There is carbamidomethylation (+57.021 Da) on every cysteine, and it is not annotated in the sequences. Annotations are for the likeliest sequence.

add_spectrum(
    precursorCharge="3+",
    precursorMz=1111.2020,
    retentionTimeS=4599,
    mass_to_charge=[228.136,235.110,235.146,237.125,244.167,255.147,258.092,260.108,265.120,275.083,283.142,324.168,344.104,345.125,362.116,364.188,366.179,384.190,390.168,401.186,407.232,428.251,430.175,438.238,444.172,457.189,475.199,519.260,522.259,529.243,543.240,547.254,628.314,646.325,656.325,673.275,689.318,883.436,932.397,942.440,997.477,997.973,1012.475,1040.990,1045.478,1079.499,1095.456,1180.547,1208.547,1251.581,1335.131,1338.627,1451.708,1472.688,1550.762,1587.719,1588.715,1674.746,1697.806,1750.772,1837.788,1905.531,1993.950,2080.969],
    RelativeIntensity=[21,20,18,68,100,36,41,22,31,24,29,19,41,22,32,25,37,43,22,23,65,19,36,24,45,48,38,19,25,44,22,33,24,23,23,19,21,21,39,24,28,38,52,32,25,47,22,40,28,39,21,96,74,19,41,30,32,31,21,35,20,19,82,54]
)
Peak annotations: 244.167 (y2) | 407.232 (y3) | 522.259 (y4) | 942.440 (y7) | 1079.499 (y8) | 1180.547 (y9) | 1451.708 (y12) | 1550.762 (y13) | 997.477 (y16^2) | 1040.990 (y17^2) | 1251.581 (b13) | 1338.627 (b14) | 1993.950 (b19) | 2080.969 (b20) | 283.142 (b4-H2O) | 384.190 (b5-H2O) | 547.254 (b6-H2O) | 646.325 (b7-H2O) | 275.083 (CGG internal) | 345.125 (SPC internal) | 362.116 (CGGS internal) | 364.188 (VTY internal) | 444.172 (PCW internal) | 543.240 (PCWV internal) | 656.325 (PCWVI internal) | 997.973 (y16^2 isotope)
Putative peptide: GGSVTYVCGGSLISPCWVISATHCFIDYPK
Confidence: fairly high
Elemental formula: C149H223N37O44S3
Mass error: +9.9 ppm
Explained intensity: 50%
Bonds covered: 12 of 29
Protein match: Urokinase-type plasminogen activator (PLAU, P00749)
Protein positions: 202-231
Taxon: Homo sapiens
Observed mass: 3330.584 Da

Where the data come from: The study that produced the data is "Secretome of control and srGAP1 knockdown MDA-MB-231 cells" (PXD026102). The sample was sourced from Homo sapiens. Proteolysis was carried out with trypsin. Recorded on Q Exactive HF.